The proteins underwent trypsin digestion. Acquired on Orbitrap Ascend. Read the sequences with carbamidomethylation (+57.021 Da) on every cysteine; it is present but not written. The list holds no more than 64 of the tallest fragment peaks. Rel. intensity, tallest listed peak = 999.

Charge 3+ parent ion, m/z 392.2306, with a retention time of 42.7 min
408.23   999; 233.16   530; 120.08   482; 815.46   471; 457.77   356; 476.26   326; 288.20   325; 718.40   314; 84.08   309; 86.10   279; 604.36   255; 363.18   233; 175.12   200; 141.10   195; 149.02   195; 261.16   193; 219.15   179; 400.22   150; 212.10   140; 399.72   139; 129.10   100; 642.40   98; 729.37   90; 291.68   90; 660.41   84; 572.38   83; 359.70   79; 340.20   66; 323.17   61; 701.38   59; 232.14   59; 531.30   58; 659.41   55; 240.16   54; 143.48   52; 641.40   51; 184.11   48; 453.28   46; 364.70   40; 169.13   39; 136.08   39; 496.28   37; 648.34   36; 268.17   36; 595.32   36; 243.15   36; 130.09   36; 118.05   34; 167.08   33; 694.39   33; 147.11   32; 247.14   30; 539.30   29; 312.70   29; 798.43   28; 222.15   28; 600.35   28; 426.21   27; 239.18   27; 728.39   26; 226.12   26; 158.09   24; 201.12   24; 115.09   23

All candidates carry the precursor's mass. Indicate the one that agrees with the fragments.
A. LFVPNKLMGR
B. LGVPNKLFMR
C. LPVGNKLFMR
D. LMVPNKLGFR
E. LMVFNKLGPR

Answer A: LFVPNKLMGR. Matched fragment ions of the b and y series: 12 for A, 2 for B, 2 for C, 2 for D and 2 for E.

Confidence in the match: 99%
Peaks accounted for:
m/z 84.08: Imm-K-NH3
m/z 86.10: Imm-L/I
m/z 120.08: Imm-F
m/z 158.09: y1-NH3
m/z 175.12: y1
m/z 184.11: int(PN-CO)
m/z 212.10: int(PN)
m/z 219.15: int(FV-CO)
m/z 232.14: y2
m/z 233.16: a2
m/z 243.15: int(NK)
m/z 247.14: int(FV)
m/z 261.16: b2
m/z 340.20: int(PNK)
m/z 359.70: y6++
m/z 363.18: y3
m/z 399.72: y7-NH3++
m/z 408.23: y7++
m/z 453.28: int(PNKL)
m/z 457.77: y8++
m/z 476.26: y4
m/z 531.30: y9++
m/z 604.36: y5
m/z 701.38: y6-NH3
m/z 718.40: y6
m/z 798.43: y7-NH3
m/z 815.46: y7